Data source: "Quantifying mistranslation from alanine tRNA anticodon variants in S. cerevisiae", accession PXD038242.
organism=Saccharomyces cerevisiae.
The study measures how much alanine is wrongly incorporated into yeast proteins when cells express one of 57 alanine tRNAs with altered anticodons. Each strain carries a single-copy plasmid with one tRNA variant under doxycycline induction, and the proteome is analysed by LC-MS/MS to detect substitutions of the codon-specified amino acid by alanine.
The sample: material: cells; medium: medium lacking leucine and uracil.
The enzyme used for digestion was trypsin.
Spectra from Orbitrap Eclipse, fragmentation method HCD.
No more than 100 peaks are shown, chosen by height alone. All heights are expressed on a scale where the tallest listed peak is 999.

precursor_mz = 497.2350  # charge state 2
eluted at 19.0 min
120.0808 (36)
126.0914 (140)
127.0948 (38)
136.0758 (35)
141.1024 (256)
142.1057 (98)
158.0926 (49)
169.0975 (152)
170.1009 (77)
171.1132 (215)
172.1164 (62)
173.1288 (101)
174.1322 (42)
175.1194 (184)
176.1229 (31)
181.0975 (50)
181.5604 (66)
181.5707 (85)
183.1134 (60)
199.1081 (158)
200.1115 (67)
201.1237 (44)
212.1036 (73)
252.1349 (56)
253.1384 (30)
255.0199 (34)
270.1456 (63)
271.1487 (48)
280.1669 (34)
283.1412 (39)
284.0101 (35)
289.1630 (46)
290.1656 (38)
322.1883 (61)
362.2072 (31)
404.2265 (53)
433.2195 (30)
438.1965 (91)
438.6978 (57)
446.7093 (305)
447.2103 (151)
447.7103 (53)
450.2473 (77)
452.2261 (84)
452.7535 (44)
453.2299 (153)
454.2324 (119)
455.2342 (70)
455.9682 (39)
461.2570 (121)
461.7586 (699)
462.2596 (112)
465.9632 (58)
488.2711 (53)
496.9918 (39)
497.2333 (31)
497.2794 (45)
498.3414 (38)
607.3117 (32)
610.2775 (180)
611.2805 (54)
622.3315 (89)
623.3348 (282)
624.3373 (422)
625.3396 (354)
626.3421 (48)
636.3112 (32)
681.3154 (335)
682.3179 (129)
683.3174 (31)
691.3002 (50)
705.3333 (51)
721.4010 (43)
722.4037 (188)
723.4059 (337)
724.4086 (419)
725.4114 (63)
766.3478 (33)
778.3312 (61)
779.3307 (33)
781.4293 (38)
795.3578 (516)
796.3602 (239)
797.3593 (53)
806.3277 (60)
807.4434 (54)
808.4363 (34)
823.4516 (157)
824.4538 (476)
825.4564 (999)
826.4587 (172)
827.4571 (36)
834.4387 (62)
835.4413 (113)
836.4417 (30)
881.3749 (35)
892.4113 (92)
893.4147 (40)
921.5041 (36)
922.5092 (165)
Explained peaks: y_1 +R (175.1194) | y_2 +F (322.1883) | y_3 +Q (450.2473) | y_4 +C[+57.0215] (610.2775) | y_5 +A (681.3154) | y_6 +N (795.3578) | y_7 +P (892.4113) | y_7(2+) (446.7093) | b_2 +TP (199.1081) | y_1-NH3 (158.0926) | y_3-NH3 (433.2195) | y_6-NH3 (778.3312) | y_7-NH3(2+) (438.1965) | b_2-H2O (181.0975) | a_2 (171.1132) | parent(2+) (497.2333) | PNA internal (283.1412) | immonium F (120.0808) | a_2 13C (172.1164) | y_1 13C (176.1229) | y_7-NH3(2+) 13C (438.6978) | y_7(2+) 13C (447.2103) | y_7(2+) 13C2 (447.7103) | y_4 13C (611.2805) | y_5 13C (682.3179) | y_5 13C2 (683.3174) | y_6-NH3 13C (779.3307) | y_6 13C (796.3602) | y_6 13C2 (797.3593) | y_7 13C (893.4147)
Sequences that fit:
- TPNAC[+57.0215]QFR (very high)
PTMs: carbamidomethylation on C5; Elemental formula: C41H64N14O13S; Monoisotopic mass: 992.4498 Da; Explained intensity: 29%; Backbone bonds with an ion: 7 of 7; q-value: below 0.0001; Order taken from the database: none